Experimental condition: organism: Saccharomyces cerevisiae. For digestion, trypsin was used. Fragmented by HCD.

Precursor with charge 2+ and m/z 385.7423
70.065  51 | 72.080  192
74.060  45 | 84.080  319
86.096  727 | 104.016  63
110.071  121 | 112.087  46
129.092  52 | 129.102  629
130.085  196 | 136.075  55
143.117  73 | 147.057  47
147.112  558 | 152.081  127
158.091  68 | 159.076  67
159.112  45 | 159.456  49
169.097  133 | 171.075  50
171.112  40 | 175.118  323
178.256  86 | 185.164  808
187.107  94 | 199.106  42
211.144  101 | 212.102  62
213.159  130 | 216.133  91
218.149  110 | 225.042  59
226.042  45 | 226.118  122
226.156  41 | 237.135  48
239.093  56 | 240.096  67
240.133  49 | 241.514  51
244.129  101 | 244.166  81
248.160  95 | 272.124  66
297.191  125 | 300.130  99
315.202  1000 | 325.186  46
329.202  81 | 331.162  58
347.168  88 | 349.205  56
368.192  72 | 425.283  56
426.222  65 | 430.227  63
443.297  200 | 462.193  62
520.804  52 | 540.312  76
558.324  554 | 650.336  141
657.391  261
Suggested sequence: LVDKPAK (near certain, 99%)
Molecular formula: C35H63N9O10
Error: +0.3 ppm
Bonds covered: 6 of 6
Precursor neutral mass: 769.470 Da
Residues the ladder does not order: none
Marked peaks:
imm. P	70.065
imm. V	72.080
imm. K-NH3	84.080
imm. L/I	86.096
y1-H2O	129.102
y1-NH3	130.085
y1	147.112
int. PA	169.097
a2	185.164
b2	213.159
int. DK-CO	216.133
y2	218.149
int. KP	226.156
int. DK	244.129
y3-H2O	297.191
y3	315.202
y6++	329.202
y4	443.297
y5-H2O	540.312
y5	558.324
y6	657.391